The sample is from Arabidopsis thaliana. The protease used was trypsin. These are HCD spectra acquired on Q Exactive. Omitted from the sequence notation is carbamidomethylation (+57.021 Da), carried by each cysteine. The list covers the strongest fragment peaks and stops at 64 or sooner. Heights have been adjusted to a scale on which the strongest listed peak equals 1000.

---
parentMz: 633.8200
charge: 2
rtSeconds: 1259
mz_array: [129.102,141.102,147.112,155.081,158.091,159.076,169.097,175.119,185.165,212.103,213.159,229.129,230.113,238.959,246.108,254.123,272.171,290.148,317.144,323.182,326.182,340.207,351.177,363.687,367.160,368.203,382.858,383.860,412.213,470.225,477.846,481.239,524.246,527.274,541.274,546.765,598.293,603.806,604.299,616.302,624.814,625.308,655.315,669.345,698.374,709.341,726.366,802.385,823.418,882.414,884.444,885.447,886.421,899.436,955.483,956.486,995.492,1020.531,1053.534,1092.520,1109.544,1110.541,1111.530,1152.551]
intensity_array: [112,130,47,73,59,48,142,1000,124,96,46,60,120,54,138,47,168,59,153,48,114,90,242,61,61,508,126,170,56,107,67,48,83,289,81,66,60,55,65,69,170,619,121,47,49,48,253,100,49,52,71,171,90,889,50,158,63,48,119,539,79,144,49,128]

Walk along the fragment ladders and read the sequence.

A neutral mass of 1265.625 Da follows from the precursor at m/z 633.8200 with charge 2+.

y series from the C-terminal end, starting value H2O + H+ (19.018):
y1 175.119: +156.101 = R
y2 290.148: +115.029 = D
y ion 541.274: +251.126 = an unread stretch
y ion 598.293: +57.019 = G
y ion 655.315: +57.022 = G
y ion 802.385: +147.070 = F
y ion 899.436: +97.051 = P
From: last y ion; to: whole peptide (MH+); difference: 367.20 = an unread stretch

b series from the N-terminal end, starting value H+ (1.007):
b2 155.081: +154.074 = a gap that may be G + P (this step gives no order)
b3 212.103: +57.022 = G
b4 368.203: +156.100 = R
b ion 669.345: +301.142 = an unread stretch
b ion 726.366: +57.021 = G
b ion 823.418: +97.052 = P
b ion 1092.520: +269.102 = an unread stretch
End of the b ladder to MH+ - H2O: 156.10 = R

Across the two ladders, b 823.418 to the complement of y 290.148: 154.07 = a gap that may be G + P (this step gives no order)

Partial sequence: [154.074]GRPFGGP[154.07]DR.

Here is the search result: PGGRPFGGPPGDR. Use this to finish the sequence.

154.074 Da is PG, whose residues add up to 154.074.
154.07 Da is PG, whose residues add up to 154.074.
Peptide mass: 1265.627 Da (calculated).

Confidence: 99%
Peak annotations: 155.081 is b2, 158.091 is y1-17, 175.119 is y1, 212.103 is b3, 290.148 is y2, 340.207 is a4, 351.177 is b4-17, 363.687 is b8^2, 367.160 is int PPGD, 368.203 is b4, 412.213 is b9^2, 524.246 is y5-17, 541.274 is y5, 546.765 is b12^2, 598.293 is y6, 624.814 is precursor-18^2, 625.308 is precursor-17^2, 655.315 is y7, 669.345 is b7, 698.374 is a8, 709.341 is b8-17, 726.366 is b8, 802.385 is y8, 823.418 is b9, 882.414 is y9-17, 899.436 is y9, 1092.520 is b12, 1152.551 is y12-17